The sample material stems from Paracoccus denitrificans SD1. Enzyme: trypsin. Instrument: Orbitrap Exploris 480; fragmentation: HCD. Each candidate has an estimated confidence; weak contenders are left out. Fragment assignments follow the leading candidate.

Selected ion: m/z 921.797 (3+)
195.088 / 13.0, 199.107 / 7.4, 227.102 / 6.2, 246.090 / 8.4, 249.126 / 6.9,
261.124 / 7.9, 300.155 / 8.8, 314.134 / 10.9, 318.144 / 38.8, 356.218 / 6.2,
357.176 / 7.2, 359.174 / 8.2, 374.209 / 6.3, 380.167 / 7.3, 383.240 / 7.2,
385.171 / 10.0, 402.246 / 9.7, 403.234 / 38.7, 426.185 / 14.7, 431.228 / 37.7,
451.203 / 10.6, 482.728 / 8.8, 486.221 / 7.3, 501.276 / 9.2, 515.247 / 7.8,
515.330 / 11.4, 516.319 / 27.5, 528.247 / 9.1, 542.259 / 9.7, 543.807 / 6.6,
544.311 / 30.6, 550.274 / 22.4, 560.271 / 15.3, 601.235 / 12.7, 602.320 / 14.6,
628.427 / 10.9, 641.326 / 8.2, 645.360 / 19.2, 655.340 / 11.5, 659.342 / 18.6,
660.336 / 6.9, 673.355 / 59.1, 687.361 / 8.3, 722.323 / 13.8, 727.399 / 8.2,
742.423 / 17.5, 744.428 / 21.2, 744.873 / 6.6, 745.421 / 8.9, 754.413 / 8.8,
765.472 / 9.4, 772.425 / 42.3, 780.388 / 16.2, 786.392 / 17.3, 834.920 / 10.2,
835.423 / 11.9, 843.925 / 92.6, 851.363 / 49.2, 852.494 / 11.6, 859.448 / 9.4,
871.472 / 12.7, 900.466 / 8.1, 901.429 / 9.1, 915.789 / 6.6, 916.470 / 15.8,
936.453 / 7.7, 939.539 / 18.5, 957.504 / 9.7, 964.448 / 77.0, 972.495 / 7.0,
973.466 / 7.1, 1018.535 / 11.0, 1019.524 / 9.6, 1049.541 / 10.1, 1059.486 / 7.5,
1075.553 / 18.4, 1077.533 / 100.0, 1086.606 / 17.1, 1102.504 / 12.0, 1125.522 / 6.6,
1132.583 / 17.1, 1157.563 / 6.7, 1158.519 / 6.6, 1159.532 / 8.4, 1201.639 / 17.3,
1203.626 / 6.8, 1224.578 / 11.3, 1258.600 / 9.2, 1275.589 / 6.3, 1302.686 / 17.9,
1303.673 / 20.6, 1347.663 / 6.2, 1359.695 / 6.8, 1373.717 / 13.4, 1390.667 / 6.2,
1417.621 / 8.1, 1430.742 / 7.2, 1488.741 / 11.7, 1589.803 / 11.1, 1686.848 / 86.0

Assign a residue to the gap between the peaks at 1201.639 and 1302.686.
Delta = 101.047; match: threonine (T) (residue mass 101.048).

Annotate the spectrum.
402.246 y3; 515.330 y4; 765.472 y6; 383.240 y6^2; 939.539 y8; 1086.606 y9; 543.807 y9^2; 1201.639 y10; 1302.686 y11; 1373.717 y12; 687.361 y12^2; 1488.741 y13; 744.873 y13^2; 1589.803 y14; 1686.848 y15; 843.925 y15^2; 900.466 y16^2; 195.088 b2; 380.167 b4; 451.203 b5; 550.274 b6; 722.323 b8; 851.363 b9; 426.185 b9^2; 964.448 b10; 482.728 b10^2; 1077.533 b11; 1390.667 b14; 786.392 y14-18^2; 834.920 y15-18^2; 1157.563 b12-17; 1258.600 b13-17; 1059.486 b21-18^2; 936.453 a10; 1049.541 a11; 915.789 prec-18^3; 199.107 PT internal; 314.134 PTD internal; 356.218 ELI internal; 385.171 PTDA internal; 486.221 PTDAT internal; 835.423 y15-18^2 M+1

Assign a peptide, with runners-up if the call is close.
HGGQAVGDELIPTDATDFSSHLLNIR
Estimated probability: 99%
Also possible: none

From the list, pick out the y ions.
y3, y4, y6, y8, y9, y10, y11, y12, y13, y14, y15 and y16.

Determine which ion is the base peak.
The peak at m/z 1077.533 is b11: the first 11 residues (HGGQAVGDELI), charge 1+.

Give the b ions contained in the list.
b2, b4, b5, b6, b8, b9, b10, b11 and b14.